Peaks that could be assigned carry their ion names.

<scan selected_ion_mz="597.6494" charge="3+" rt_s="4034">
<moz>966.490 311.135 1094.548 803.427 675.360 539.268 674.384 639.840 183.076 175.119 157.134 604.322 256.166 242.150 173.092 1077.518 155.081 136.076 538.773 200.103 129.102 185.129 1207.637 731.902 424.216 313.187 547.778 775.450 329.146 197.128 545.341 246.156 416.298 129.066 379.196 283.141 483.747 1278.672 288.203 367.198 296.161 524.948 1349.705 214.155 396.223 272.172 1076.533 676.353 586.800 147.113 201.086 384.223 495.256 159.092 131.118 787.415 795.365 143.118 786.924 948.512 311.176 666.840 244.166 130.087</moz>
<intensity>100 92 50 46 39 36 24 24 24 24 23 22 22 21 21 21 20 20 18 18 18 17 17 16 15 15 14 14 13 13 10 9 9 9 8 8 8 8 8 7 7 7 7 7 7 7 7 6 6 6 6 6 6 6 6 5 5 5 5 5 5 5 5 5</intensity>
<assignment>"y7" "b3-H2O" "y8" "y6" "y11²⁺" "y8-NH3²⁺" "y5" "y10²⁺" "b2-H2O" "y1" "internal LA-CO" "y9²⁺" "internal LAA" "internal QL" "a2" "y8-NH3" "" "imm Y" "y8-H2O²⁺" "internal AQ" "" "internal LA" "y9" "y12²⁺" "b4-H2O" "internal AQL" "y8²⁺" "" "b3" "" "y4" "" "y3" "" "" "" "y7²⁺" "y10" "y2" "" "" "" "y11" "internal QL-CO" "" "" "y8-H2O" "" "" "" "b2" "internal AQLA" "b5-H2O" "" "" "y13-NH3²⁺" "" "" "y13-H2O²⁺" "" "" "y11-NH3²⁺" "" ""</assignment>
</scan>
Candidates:
#1 EAQLAALQYEEEKIR - firm, 99%
Elemental formula: C78H127N21O27; Intensity explained: 81%; Backbone bonds with an ion: 13 of 14; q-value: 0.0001; Species: Homo sapiens; Order not fixed by the main ion series: E1-A2

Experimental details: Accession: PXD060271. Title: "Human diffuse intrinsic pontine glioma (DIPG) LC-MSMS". Species of origin: Homo sapiens. Conditions of this sample: material: cells; extract: anti-Flag immunoprecipitation. Protease used: trypsin. The measurements used Q Exactive HF as the mass spectrometer and HCD for fragmentation.